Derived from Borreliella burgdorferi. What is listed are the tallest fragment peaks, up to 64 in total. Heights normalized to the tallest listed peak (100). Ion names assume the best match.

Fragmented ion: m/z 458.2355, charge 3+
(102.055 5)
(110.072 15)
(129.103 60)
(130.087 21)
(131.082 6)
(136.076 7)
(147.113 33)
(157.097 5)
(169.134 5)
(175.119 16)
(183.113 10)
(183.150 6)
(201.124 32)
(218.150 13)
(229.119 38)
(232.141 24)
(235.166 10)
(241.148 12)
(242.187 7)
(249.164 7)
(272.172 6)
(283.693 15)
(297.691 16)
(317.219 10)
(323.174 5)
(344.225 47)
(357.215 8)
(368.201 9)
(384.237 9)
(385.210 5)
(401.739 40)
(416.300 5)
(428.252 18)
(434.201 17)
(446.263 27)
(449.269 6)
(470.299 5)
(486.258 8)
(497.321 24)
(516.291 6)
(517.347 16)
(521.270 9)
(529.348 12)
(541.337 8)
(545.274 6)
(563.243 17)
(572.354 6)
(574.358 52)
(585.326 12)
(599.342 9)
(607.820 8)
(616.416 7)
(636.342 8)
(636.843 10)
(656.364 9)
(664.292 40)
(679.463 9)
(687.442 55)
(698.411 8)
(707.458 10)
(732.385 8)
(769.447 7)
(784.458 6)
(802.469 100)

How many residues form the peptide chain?
Residues: 12.

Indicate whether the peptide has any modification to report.
Yes, modified as follows: acetylation on the N-terminus and deamidation on N9.

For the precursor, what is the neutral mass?
In daltons, 1371.685, from (m/z − 1.00728) × 3.

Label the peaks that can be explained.
y1 +K 147.11 | y2 +A 218.15 | y4 +N[Deamidated]L 446.26 | y5 +K 574.36 | y6 +I 687.44 | y6^2 344.23 | y7 +D 802.47 | y7^2 401.74 | y1-H2O 129.10 | y1-NH3 130.09 | y2-NH3 201.12 | y4-H2O 428.25 | y7-H2O 784.46 | int(LD) 229.12 | int(IK) 242.19 | int(DIK) 357.22 | int(LDIK) 470.30

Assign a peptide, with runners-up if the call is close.
[Acetyl]-DDANLDIKN[Deamidated]LAK
Conf.: secure, 99%
Other possibilities: -

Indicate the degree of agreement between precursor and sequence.
From the calculated m/z, 458.2367, an error of -2.5 ppm follows.

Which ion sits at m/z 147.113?
The m/z 147.113 peak is y1, meaning the last residue (K), charge 1+.

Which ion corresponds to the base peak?
The ion y7 gives the peak at m/z 802.469; it corresponds to the last 7 residues (DIKNLAK), charge 1+.

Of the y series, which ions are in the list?
y1, y2, y4, y5, y6 and y7.